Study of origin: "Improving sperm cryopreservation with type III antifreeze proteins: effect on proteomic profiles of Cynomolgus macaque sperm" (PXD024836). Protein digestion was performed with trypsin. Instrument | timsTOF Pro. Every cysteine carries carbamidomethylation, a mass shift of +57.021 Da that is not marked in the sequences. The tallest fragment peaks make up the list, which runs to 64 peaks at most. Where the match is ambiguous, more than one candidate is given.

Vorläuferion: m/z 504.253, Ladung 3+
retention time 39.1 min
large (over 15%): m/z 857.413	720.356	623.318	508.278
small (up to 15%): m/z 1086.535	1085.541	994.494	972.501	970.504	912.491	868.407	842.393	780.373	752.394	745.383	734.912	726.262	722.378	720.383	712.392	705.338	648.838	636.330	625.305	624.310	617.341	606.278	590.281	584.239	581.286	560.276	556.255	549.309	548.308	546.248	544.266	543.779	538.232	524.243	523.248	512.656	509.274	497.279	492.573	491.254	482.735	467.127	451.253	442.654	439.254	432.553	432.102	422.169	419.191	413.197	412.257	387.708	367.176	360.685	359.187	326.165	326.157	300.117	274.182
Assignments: 274.18 y2+ +VR, 508.28 y4+ +SF, 623.32 y5+ +D, 720.36 y6+ +P, 360.69 y6++, 857.41 y7+ +H, 970.50 y8+ +I, 1085.54 y9+ +D, 491.25 y4-NH3+, 606.28 y5-NH3+, 523.25 b5-H2O+, 524.24 b5-NH3+, 636.33 b6-H2O+, 300.12 int(PDS), 413.20 int(SPLD), 439.25 int(PLDI), 546.25 int(PDSFV)
Best match: QSPLDIHPDSFVR - confident
Elemental formula: C67H103N19O21
Calculated monoisotopic mass: 1509.7576 Da
Backbone bonds with an ion: 7 of 12
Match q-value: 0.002
Order not shown by the fragments: Q1-L4, S10-F11, V12-R13